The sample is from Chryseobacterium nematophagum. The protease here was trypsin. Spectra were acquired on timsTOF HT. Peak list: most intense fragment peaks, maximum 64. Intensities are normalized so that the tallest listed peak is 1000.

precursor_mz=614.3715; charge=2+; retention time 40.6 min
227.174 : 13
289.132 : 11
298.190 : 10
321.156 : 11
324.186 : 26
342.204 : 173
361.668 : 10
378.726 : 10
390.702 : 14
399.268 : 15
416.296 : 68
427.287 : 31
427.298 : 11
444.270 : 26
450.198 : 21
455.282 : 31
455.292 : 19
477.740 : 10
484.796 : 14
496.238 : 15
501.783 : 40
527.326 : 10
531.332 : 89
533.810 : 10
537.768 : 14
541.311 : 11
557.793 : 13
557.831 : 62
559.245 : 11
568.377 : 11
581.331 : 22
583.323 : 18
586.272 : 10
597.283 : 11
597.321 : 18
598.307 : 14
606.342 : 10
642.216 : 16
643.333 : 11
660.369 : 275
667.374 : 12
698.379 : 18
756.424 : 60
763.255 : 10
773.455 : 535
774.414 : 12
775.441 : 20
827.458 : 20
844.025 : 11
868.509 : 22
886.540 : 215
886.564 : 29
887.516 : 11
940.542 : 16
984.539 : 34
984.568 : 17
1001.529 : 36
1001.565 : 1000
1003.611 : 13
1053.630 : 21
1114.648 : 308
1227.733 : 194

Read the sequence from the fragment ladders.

The neutral mass calculated from the precursor m/z 614.3715 and charge 2+ is 1226.728 Da.

y ions, from the C-terminus, starting at water plus a proton (19.018):
y(n) 416.296: +397.278 = a gap of unknown composition
y(n) 531.332: +115.036 = D
y(n) 660.369: +129.037 = E
y(n) 773.455: +113.086 = L/I
y(n) 886.540: +113.085 = L/I
y(n) 1001.565: +115.025 = D
y(n) 1114.648: +113.083 = L/I
Delta (MH+ - last y): 113.09 = L/I

Beginning at a proton (1.007), read the b ions from the N-terminus:
b2 227.174: +226.167 = maybe L/I + L/I
b3 342.204: +115.030 = D
b4 455.282: +113.078 = L/I
b5 568.377: +113.095 = L/I
b(n) 940.542: +372.165 = maybe W + W
b(n) 1053.630: +113.088 = L/I
Spacing between the final b ion and MH+ minus water: 156.10 = R

From b 940.542, y 416.296 and the neutral mass: 128.10 = K

The peptide assignment is IIDILEDKIR, for which the calculated mass is 1226.723 Da. The masses do not tell L from I, so that choice is not read from the ladders.

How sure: secure, 99%
Labelled peaks: 227.174 (b(2)+); 342.204 (b(3)+); 399.268 (y(3)-NH3+); 416.296 (y(3)+); 455.282 (b(4)+); 531.332 (y(4)+); 557.831 (y(9)++); 568.377 (b(5)+); 643.333 (y(5)-NH3+); 660.369 (y(5)+); 756.424 (y(6)-NH3+); 773.455 (y(6)+); 886.540 (y(7)+); 940.542 (b(8)+); 984.539 (y(8)-NH3+); 1001.565 (y(8)+); 1053.630 (b(9)+); 1114.648 (y(9)+); 1227.733 (precursor+)